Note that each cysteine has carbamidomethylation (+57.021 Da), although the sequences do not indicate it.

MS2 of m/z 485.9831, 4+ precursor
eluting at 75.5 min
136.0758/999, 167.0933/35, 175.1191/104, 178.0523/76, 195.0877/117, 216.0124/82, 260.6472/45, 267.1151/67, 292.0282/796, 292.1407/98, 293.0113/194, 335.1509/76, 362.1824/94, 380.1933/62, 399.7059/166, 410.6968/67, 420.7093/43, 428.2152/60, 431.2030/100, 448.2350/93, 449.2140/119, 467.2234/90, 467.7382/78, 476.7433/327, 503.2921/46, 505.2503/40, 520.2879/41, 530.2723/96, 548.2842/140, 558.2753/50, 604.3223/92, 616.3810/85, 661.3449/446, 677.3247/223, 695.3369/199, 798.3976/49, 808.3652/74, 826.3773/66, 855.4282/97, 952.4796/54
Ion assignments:
| m/z | ion |
|---|---|
| 175.12 | y1 |
| 335.15 | y2 |
| 448.24 | y3 |
| 604.32 | y5 |
| 661.34 | y6 |
| 798.40 | y7 |
| 399.71 | y7(2+) |
| 855.43 | y8 |
| 428.22 | y8(2+) |
| 952.48 | y9 |
| 476.74 | y9(2+) |
| 558.28 | y10(2+) |
| 380.19 | b3 |
| 467.22 | b4 |
| 695.34 | b6 |
| 826.38 | b7 |
| 431.20 | y3-17 |
| 530.27 | y4-17 |
| 362.18 | b3-18 |
| 449.21 | b4-18 |
| 548.28 | b5-18 |
| 677.32 | b6-18 |
| 808.37 | b7-18 |
| 167.09 | int GH-28 |
| 195.09 | int GH |
| 292.14 | int PGH |
| 505.25 | int PGHGGV |
| 136.08 | Imm-Y |
Proposed peptides: {"EIHSVEMYPGHGGVICR": "tentative", "ELHSVEMYPGHGGVICR": "tentative"}

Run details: The study covers Leishmania tarentolae and Trypanosoma cruzi cruzi. The digesting enzyme was trypsin. Note that the instrument was Q Exactive.